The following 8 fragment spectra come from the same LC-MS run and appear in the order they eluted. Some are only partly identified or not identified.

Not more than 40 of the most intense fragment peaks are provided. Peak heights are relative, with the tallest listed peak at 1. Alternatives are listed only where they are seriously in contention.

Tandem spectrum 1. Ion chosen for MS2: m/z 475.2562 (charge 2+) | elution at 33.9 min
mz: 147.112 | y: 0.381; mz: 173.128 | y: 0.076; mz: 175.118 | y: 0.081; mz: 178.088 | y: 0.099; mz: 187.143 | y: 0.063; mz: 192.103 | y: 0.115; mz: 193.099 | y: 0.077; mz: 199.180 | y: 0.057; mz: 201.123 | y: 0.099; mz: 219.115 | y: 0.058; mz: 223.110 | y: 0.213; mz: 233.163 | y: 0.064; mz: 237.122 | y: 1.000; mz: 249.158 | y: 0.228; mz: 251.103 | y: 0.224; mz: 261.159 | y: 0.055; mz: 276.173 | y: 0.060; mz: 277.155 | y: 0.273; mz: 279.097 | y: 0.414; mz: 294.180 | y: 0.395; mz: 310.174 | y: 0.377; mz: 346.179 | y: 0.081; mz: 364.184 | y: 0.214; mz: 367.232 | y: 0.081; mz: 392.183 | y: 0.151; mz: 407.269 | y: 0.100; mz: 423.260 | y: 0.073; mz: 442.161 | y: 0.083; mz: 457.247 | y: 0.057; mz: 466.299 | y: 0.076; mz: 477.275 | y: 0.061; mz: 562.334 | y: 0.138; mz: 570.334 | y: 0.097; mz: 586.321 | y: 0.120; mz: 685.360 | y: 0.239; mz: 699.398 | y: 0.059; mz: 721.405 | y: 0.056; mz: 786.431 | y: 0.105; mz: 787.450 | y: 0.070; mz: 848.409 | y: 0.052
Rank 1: YSIYIYK
Posterior probability: 0.99
Lower-ranked matches: n/a
Modified residues: none
Chemical formula: C48H68N8O12
Mass error: +2.3 ppm
Specificity: one end was not made by the enzyme
Matched peaks: 147.112 -> y1; 223.110 -> a2; 251.103 -> b2; 310.174 -> y2; 346.179 -> b3-H2O; 364.184 -> b3; 423.260 -> y3; 586.321 -> y4; 699.398 -> y5; 786.431 -> y6

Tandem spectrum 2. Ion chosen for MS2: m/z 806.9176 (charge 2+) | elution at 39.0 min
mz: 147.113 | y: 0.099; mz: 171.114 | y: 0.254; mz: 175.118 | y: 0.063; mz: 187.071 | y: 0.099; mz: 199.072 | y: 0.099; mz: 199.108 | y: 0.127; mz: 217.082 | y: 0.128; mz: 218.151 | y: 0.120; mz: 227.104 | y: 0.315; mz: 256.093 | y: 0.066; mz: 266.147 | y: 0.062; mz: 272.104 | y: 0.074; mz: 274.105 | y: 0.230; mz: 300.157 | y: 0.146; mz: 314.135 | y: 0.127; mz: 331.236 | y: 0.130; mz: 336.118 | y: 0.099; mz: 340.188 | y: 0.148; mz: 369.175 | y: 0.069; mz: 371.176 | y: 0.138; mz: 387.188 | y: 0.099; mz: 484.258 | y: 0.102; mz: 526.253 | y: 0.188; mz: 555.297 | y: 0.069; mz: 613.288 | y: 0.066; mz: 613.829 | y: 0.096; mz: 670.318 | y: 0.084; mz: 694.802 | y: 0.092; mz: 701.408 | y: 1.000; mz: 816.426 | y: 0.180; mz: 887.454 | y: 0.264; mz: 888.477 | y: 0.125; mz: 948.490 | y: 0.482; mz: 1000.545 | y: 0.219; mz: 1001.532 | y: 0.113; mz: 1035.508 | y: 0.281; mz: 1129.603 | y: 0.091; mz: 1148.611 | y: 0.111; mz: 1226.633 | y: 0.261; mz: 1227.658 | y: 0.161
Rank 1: LGESPELADPC[+71.0371]VLAK
Posterior probability: 0.70
Lower-ranked matches: something else (0.30)
Matched peaks: 147.113 -> y1; 171.114 -> b2; 187.071 -> GE internal; 199.072 -> ES-H2O internal; 199.108 -> PE-CO internal; 217.082 -> ES internal; 218.151 -> y2; 227.104 -> PE internal; 256.093 -> GES-H2O internal; 274.105 -> GES internal; 300.157 -> b3; 314.135 -> ESP internal; 331.236 -> y3; 340.188 -> PEL internal; 369.175 -> b4-H2O; 371.176 -> PC[+71.0371]V internal; 387.188 -> b4; 484.258 -> PC[+71.0371]VL internal; 526.253 -> PELAD internal; 555.297 -> PC[+71.0371]VLA internal; 613.288 -> b6; 613.829 -> y11++; 701.408 -> y6; 816.426 -> y7; 887.454 -> y8; 1000.545 -> y9; 1129.603 -> y10; 1226.633 -> y11

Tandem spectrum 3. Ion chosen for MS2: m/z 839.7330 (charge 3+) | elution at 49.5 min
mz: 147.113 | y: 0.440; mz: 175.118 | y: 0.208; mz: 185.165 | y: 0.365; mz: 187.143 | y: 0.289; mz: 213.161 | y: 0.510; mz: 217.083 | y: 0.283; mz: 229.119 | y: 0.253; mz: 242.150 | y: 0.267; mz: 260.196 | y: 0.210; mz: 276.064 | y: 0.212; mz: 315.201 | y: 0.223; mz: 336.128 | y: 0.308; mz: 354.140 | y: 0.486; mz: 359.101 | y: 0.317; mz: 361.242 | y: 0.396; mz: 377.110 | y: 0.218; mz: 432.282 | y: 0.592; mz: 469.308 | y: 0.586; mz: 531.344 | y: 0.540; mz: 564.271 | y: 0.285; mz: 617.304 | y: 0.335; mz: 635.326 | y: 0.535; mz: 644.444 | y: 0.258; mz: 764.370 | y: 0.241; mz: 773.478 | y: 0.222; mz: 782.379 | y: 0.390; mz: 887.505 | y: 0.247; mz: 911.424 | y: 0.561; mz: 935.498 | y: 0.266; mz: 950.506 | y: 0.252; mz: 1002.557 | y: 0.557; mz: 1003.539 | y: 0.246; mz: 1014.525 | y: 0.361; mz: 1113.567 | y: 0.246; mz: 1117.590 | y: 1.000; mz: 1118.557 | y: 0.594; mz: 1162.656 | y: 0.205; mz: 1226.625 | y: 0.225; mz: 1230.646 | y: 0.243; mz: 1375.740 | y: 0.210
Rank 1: ESHPLAFEC[+57.0215]DTLDN[+0.9840]NEIVATIK
Posterior probability: 0.75
Lower-ranked matches: ESHPLAFEC[+57.0215]DTLDNN[+0.9840]EIVATIK (0.20)
Matched peaks, taking the likeliest candidate: 147.113 -> y1; 185.165 -> IV-CO internal; 213.161 -> IV internal; 217.083 -> b2; 229.119 -> LD internal; 260.196 -> y2; 276.064 -> C[+57.0215]D internal; 336.128 -> b3-H2O; 354.140 -> b3; 359.101 -> C[+57.0215]DT-H2O internal; 361.242 -> y3; 377.110 -> C[+57.0215]DT internal; 432.282 -> y4; 531.344 -> y5; 564.271 -> b5; 617.304 -> b6-H2O; 635.326 -> b6; 644.444 -> y6; 764.370 -> b7-H2O; 773.478 -> y7; 782.379 -> b7; 887.505 -> y8; 911.424 -> b8; 1002.557 -> y9; 1117.590 -> y10; 1230.646 -> y11

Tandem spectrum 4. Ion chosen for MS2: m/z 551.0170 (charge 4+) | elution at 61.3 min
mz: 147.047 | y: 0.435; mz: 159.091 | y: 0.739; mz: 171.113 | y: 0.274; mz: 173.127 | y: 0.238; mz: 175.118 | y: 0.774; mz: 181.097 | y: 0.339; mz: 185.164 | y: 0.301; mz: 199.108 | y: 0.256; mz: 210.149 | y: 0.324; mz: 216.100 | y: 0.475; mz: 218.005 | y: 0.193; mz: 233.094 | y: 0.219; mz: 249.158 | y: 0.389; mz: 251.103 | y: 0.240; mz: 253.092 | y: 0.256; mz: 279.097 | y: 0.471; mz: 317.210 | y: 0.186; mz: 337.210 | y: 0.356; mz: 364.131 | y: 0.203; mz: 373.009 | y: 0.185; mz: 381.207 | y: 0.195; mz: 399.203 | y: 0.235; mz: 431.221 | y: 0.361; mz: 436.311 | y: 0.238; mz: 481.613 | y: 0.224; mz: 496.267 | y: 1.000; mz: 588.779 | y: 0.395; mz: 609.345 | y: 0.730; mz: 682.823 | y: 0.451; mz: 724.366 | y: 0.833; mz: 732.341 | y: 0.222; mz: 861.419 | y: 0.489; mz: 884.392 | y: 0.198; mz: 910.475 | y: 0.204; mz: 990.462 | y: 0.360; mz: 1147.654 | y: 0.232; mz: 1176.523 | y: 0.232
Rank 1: YDFPTLVSTWEHDLPSHR at M+1
Posterior probability: 0.99
Lower-ranked matches: n/a
Modified residues: none
Chemical formula: C101H142N26O30
Matched peaks: 159.091 -> imm W; 171.113 -> PT-CO internal; 175.118 -> y1; 181.097 -> PT-H2O internal; 199.108 -> PT internal; 251.103 -> a2; 253.092 -> HD internal; 279.097 -> b2; 381.207 -> y3-H2O; 399.203 -> y3; 431.221 -> y7++; 496.267 -> y4; 588.779 -> y9++; 609.345 -> y5; 682.823 -> y11++; 724.366 -> y6; 732.341 -> y12++; 861.419 -> y7; 990.462 -> y8

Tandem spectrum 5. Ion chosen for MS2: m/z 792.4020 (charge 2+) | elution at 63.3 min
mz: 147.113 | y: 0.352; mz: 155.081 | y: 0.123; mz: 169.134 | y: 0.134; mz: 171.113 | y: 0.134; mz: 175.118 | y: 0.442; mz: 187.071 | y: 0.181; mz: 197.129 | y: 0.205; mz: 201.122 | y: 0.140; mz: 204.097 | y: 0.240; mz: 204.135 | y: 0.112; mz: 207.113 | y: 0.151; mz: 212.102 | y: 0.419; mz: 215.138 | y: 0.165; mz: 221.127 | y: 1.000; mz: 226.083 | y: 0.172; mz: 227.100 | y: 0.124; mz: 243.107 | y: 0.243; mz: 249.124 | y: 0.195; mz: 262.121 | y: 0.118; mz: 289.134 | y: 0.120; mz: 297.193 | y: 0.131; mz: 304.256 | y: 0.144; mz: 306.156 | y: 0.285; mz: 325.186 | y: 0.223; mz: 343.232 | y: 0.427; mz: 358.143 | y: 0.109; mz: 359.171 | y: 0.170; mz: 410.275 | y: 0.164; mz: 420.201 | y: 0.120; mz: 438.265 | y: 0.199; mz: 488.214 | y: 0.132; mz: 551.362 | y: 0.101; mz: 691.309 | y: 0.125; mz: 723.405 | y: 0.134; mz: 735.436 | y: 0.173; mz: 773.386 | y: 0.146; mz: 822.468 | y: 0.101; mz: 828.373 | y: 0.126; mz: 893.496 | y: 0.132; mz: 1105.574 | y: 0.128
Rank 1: PGGLLLGDVAPNFEAN
Posterior probability: 0.99
Lower-ranked matches: n/a
Modified residues: none
Chemical formula: C71H110N18O23
Mass error: -6.1 ppm
Specificity: one end was not made by the enzyme
Matched peaks: 155.081 -> b2; 187.071 -> y2-NH3; 204.097 -> y2; 212.102 -> b3; 297.193 -> a4; 325.186 -> b4; 359.171 -> PNF internal; 410.275 -> a5; 438.265 -> b5; 488.214 -> PNFE internal; 551.362 -> b6; 691.309 -> y6; 723.405 -> b8; 822.468 -> b9; 893.496 -> b10

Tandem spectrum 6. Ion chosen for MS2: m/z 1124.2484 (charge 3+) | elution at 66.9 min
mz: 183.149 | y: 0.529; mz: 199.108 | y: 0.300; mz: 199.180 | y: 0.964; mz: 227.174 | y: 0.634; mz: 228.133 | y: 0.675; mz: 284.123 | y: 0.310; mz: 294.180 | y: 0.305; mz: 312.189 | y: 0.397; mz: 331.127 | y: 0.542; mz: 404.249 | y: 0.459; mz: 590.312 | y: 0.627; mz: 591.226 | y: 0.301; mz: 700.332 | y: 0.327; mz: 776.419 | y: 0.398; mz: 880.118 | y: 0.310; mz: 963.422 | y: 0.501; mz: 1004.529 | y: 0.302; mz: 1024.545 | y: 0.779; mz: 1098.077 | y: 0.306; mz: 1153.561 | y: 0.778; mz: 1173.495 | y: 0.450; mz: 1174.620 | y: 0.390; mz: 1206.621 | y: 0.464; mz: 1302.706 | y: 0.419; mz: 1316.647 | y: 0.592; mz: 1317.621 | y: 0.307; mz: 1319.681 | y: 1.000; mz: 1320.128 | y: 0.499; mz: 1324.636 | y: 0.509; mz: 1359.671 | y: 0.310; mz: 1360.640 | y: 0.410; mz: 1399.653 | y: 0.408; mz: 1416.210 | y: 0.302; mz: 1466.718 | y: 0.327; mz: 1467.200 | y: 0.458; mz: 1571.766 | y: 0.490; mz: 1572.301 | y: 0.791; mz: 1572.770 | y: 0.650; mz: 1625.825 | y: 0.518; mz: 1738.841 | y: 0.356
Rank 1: VQPLTLATTNVRPGTVC[+57.0215]LLSGLDWSQENSGR at M+1
Posterior probability: 0.60
Lower-ranked matches: something else (0.40)
Matched peaks: 228.133 -> b2; 963.422 -> y8; 1359.671 -> y25++; 1416.210 -> y26++; 1466.718 -> y27++; 1571.766 -> y29++

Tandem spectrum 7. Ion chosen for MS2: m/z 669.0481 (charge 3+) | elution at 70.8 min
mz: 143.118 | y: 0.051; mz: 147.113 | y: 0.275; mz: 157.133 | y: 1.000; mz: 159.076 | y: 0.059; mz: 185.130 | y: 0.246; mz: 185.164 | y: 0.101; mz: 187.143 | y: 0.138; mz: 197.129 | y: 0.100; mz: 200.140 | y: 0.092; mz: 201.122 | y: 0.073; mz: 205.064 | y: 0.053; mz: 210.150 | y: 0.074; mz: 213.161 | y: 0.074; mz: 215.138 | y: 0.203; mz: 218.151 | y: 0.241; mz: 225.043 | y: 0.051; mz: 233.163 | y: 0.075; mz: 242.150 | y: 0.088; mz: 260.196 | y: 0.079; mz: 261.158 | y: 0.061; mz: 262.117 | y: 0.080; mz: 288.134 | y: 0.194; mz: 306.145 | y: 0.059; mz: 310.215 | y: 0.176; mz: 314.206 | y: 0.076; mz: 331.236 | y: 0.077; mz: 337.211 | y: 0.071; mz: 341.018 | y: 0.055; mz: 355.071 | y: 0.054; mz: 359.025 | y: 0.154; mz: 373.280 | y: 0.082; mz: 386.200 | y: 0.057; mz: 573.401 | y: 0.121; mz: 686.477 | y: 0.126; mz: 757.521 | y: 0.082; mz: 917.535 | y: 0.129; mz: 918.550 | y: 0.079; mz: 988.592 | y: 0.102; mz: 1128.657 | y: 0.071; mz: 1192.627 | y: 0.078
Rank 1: ITIVGTGAVGM[+15.9949]AC[+57.0215]AISILLK at M+1
Posterior probability: 0.99
Lower-ranked matches: n/a
Modified residues: oxidation on M11 and carbamidomethylation on C13
Chemical formula: C88H158N22O26S2
Matched peaks: 147.113 -> y1; 187.143 -> y3++; 197.129 -> b2-H2O; 215.138 -> b2; 260.196 -> y2; 310.215 -> b3-H2O; 314.206 -> TIV internal; 373.280 -> y3; 573.401 -> y5; 686.477 -> y6; 757.521 -> y7; 917.535 -> y8; 988.592 -> y9; 1192.627 -> y11

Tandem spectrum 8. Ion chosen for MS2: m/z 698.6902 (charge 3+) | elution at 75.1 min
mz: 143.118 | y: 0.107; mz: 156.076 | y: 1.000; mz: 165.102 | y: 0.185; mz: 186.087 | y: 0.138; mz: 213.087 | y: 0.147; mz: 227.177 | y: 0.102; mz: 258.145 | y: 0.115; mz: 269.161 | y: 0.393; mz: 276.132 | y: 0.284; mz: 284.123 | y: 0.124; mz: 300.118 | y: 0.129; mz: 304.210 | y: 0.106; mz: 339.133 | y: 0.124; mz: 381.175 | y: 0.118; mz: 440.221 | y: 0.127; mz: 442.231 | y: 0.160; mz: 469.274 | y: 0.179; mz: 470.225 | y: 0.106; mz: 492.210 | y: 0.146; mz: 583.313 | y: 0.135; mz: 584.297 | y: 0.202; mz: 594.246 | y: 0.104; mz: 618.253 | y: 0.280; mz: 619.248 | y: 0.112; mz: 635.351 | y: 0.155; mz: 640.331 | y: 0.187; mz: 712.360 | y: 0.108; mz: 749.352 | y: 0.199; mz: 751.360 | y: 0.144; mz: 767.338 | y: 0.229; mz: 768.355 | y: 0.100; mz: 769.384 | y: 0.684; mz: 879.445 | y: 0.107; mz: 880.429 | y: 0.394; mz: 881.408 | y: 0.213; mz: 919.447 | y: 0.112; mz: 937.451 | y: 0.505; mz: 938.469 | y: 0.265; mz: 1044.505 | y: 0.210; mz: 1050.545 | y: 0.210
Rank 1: EPAPDSGLLGLFQGQN[+0.9840]SLLH
Posterior probability: 0.75
Lower-ranked matches: EPAPDSGLLGLFQGQ[+0.9840]NSLLH (0.15)
Matched peaks, taking the likeliest candidate: 156.076 -> y1; 186.087 -> QG internal; 213.087 -> PD internal; 258.145 -> SGL internal; 269.161 -> y2; 276.132 -> FQ internal; 284.123 -> APD internal; 300.118 -> PDS internal; 381.175 -> PAPD internal; 440.221 -> y8-H2O++; 469.274 -> y4; 470.225 -> PDSGL internal; 492.210 -> b5-H2O; 584.297 -> y5; 712.360 -> y6; 749.352 -> b8-H2O; 751.360 -> y7-H2O; 769.384 -> y7; 879.445 -> y8-H2O; 880.429 -> b9; 919.447 -> b10-H2O; 937.451 -> b10; 1044.505 -> y9; 1050.545 -> b11

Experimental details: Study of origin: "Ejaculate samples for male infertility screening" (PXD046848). Biological source: Homo sapiens. Recorded for this sample: material: spermatozoa; clinical group: healthy normozoospermic fertile. Proteolysis: trypsin. Spectra were acquired on Q Exactive HF.